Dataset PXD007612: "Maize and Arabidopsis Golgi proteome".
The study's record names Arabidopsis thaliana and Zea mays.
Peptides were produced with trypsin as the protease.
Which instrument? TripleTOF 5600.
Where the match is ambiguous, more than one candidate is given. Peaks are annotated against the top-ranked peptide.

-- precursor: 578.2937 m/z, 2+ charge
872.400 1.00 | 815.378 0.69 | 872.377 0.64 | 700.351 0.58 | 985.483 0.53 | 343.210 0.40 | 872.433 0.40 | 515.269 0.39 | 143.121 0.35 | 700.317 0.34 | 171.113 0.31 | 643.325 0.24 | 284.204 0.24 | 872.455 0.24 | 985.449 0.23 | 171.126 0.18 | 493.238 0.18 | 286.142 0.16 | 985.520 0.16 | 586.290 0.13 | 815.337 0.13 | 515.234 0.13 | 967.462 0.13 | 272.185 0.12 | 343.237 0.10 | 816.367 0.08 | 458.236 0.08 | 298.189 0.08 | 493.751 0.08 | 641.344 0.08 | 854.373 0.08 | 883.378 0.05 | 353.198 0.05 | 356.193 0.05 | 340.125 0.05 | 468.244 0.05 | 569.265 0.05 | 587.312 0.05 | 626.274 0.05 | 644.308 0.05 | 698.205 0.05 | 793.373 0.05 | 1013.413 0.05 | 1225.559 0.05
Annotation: 272.185 y2, 343.210 y3, 458.236 y4, 515.269 y5, 586.290 y6, 643.325 y7, 700.351 y8, 815.378 y9, 872.377 y10, 985.483 y11, 493.238 y11 2+, 171.113 b2, 284.204 b3, 641.344 b8, 626.274 y7-NH3, 854.373 y10-H2O, 967.462 y11-H2O, 143.121 a2, 569.265 precursor-H2O 2+, 286.142 int. IGD
Top candidate: AVIGDGGAGDAPR
ID confidence: very high, 99%
Modifications: none | Calculated mass: 1154.5680 Da | Intensity explained: 59% | Backbone bonds with an ion: 10 of 12 | Precursor neutral mass: 1154.573 Da | Stretches of unproven order: A1-V2, P12-R13